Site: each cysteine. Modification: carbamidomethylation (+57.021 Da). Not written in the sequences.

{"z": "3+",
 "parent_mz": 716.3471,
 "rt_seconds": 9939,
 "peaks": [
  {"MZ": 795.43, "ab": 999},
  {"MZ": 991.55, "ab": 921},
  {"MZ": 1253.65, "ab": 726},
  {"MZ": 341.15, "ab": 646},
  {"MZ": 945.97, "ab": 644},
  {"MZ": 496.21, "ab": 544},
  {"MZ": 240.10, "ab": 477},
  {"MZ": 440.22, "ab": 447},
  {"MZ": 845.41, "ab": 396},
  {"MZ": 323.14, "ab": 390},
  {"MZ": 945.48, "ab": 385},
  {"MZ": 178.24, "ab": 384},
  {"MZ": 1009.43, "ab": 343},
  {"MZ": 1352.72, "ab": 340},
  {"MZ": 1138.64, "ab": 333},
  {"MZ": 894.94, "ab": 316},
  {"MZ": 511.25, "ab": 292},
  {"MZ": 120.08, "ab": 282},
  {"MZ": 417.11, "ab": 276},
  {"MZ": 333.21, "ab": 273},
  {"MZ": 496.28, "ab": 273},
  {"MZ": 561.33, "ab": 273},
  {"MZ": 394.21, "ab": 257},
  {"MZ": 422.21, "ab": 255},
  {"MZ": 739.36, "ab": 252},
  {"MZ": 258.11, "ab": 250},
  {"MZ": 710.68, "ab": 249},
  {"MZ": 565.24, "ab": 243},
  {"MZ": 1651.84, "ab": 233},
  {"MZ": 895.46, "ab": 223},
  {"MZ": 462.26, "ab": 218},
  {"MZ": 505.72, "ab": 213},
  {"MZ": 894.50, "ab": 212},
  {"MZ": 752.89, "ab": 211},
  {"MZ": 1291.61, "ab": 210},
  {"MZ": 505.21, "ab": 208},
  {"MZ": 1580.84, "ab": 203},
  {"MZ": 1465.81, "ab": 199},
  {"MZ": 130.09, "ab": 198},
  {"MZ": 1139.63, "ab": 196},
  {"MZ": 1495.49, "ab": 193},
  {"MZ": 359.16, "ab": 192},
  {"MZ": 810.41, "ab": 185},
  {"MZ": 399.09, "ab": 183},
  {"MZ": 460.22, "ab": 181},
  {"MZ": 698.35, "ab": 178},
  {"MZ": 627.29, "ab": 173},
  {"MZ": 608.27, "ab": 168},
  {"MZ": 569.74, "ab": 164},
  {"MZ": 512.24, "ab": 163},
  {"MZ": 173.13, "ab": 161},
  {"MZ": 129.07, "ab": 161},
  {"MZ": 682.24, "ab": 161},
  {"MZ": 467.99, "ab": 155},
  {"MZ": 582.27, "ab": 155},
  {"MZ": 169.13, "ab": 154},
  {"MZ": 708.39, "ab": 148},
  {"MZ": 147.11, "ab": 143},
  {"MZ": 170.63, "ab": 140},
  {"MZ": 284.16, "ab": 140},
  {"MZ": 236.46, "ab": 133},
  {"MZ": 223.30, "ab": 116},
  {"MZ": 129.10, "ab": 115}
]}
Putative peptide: EQTVADLVDFPVSFVESVK, carrying a potassium ion in place of a proton (+37.956 Da) at an undetermined site 0.90
Measured neutral mass: 2146.019 Da
Explained peaks:
y1 147.11
y3 333.21
y4 462.26
y5 561.33
y6 708.39
y7 795.43
y8 894.50
y9 991.55
y9++ 496.28
y11 1253.65
y12 1352.72
y13 1465.81
y15++ 845.41
y16++ 894.94
y17++ 945.48
b2 258.11
b3 359.16
b6 682.24
b9 1009.43
y1-H2O 129.10
y1-NH3 130.09
b2-H2O 240.10
b3-H2O 341.15
b4-H2O 440.22
b5-H2O 511.25
b5-NH3 512.24
precursor-NH3+++ 710.68
int. PVS 284.16
imm(F) 120.08
y17++ iso1 945.97

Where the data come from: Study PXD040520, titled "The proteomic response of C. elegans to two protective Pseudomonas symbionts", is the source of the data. The sample was prepared from Caenorhabditis elegans. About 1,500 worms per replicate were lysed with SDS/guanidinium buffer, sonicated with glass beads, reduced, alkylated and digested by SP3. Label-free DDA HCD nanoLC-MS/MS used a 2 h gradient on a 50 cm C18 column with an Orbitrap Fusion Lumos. Experimental condition: material: whole body; genotype: wild type; treatment: Escherichia coli OP50 (control); time: 12 h post L4 (young adult); medium: peptone-free medium plates. Proteolytic enzyme: trypsin. Instrument: Orbitrap Fusion Lumos (fragmentation by HCD).